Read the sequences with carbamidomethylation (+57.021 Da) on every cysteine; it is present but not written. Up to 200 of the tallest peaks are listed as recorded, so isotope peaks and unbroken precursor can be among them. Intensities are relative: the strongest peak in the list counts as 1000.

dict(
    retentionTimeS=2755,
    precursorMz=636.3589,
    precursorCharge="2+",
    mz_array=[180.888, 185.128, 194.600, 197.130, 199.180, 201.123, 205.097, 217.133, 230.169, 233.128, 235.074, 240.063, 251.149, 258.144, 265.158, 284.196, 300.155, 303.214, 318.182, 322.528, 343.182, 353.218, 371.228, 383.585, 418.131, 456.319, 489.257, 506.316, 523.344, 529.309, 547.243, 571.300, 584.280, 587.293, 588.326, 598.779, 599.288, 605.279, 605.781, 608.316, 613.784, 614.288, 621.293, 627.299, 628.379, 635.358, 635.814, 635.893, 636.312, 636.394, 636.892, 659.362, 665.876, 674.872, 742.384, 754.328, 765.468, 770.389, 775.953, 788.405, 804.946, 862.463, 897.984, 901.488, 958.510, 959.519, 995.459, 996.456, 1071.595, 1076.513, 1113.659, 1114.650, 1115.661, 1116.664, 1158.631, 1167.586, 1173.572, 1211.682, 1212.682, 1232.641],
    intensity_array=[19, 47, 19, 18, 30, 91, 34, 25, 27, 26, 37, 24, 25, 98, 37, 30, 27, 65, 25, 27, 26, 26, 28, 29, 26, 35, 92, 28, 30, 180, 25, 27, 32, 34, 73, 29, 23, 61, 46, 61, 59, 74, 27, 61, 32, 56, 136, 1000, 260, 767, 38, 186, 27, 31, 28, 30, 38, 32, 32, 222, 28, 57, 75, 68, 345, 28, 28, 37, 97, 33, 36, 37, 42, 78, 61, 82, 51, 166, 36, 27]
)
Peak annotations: y3 489.257; y4 588.326; y5 659.362; y6 788.405; y7 901.488; y8 958.510; y9 1071.595; y10 1158.631; b2 201.123; b4 371.228; y4-NH3 571.300; y6-H2O 770.389; b4-H2O 353.218; SLG internal 258.144; LGL internal 284.196; GLE internal 300.155; y8 iso1 959.519
Putative peptide: LSLGLEAVWQR
Probability correct: 99%
Modifications: none | Monoisotopic mass: 1270.7034 Da | Error: -0.1 ppm | Matched intensity: 25% | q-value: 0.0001 | Protein match: Translocase of outer membrane 40 kDa subunit (CTHT_0028620, G0S7S2) | Protein positions: 189-199 | Protein's organism: Chaetomium thermophilum | Precursor neutral mass: 1270.703 Da | Residues whose order the peaks leave open: W9-R11

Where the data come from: Sample: Thermochaetoides thermophila. Sample details: material: purified mitochondrial complex I. The digestion used trypsin. Spectra were recorded on Orbitrap Fusion Lumos using HCD fragmentation.